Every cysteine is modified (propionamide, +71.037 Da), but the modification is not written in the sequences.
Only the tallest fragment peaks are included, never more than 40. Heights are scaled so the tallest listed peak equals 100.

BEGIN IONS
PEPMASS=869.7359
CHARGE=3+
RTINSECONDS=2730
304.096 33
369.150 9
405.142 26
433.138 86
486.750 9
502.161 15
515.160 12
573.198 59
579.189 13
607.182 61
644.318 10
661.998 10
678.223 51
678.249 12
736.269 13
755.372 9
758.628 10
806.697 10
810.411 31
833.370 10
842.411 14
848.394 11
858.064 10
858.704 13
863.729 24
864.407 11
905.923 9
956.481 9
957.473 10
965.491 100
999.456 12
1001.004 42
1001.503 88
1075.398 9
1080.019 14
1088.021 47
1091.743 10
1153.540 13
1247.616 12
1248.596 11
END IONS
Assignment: [Formyl]-MSGECAPNVSVSVSTSHTTISGGGSR
Probability correct: 40%
Other contenders: something unlisted (60%)
Precursor neutral mass: 2606.186 Da
Ion assignments: 486.750 [y10^2] | 1247.616 [y13] | 810.411 [y17^2] | 965.491 [y20^2] | 1001.004 [y21^2] | 1088.021 [y22^2] | 304.096 [b3] | 433.138 [b4] | 607.182 [b5] | 678.223 [b6] | 1075.398 [b10] | 956.481 [y20-H2O^2] | 405.142 [a4] | 579.189 [a5] | 863.729 [parent-H2O^3] | 1001.503 [y21^2 isotope]

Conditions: The sample was obtained from Homo sapiens. The protease used was trypsin. The measurements were made on timsTOF Pro.